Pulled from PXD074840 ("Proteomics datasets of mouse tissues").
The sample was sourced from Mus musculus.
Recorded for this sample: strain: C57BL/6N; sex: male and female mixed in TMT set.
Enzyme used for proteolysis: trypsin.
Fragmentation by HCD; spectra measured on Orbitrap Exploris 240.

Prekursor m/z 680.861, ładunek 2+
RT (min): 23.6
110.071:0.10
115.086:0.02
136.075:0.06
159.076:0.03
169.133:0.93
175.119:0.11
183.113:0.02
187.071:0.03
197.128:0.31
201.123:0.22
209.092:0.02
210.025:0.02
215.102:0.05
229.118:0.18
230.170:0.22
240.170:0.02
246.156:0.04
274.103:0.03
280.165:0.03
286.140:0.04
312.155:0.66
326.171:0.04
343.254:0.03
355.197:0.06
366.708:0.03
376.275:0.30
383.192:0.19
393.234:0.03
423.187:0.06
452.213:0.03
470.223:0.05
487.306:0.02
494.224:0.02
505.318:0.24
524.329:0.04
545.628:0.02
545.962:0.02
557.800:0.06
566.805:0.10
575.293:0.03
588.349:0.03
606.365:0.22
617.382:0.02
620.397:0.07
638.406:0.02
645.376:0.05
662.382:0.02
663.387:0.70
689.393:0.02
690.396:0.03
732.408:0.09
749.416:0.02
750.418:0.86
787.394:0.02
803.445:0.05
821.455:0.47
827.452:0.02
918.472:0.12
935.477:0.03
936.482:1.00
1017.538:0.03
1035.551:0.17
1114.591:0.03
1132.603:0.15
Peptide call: VEPVDASGTEK(tmt)
Assignment confidence: 99%
Mods: a TMT 6/10/11-plex tag on K11
Molecular formula: C55[13C]4H98N13[15N]O22
Monoisotopic mass: 1359.7085 Da
Cleavages seen: 9 of 10
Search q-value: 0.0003
Peak assignments:
110.071:0.10 = n/a
115.086:0.02 = n/a
136.075:0.06 = n/a
159.076:0.03 = internal-AS
169.133:0.93 = internal-PV-CO
175.119:0.11 = n/a
183.113:0.02 = n/a
187.071:0.03 = internal-DA
197.128:0.31 = internal-PV
201.123:0.22 = a2
209.092:0.02 = n/a
210.025:0.02 = n/a
215.102:0.05 = internal-VD
229.118:0.18 = b2
230.170:0.22 = tag ion
240.170:0.02 = n/a
246.156:0.04 = n/a
274.103:0.03 = internal-DAS
280.165:0.03 = n/a
286.140:0.04 = internal-VDA
312.155:0.66 = internal-PVD
326.171:0.04 = b3
343.254:0.03 = n/a
355.197:0.06 = n/a
366.708:0.03 = y5-H2O++
376.275:0.30 = y1
383.192:0.19 = internal-PVDA
393.234:0.03 = n/a
423.187:0.06 = n/a
452.213:0.03 = n/a
470.223:0.05 = internal-PVDAS
487.306:0.02 = y2-H2O
494.224:0.02 = n/a
505.318:0.24 = y2
524.329:0.04 = n/a
545.628:0.02 = n/a
545.962:0.02 = n/a
557.800:0.06 = y9-H2O++
566.805:0.10 = y9++
575.293:0.03 = n/a
588.349:0.03 = y3-H2O
606.365:0.22 = y3
617.382:0.02 = n/a
620.397:0.07 = n/a
638.406:0.02 = n/a
645.376:0.05 = y4-H2O
662.382:0.02 = n/a
663.387:0.70 = y4
689.393:0.02 = n/a
690.396:0.03 = n/a
732.408:0.09 = y5-H2O
749.416:0.02 = n/a
750.418:0.86 = y5
787.394:0.02 = n/a
803.445:0.05 = y6-H2O
821.455:0.47 = y6
827.452:0.02 = n/a
918.472:0.12 = y7-H2O
935.477:0.03 = n/a
936.482:1.00 = y7
1017.538:0.03 = y8-H2O
1035.551:0.17 = y8
1114.591:0.03 = y9-H2O
1132.603:0.15 = y9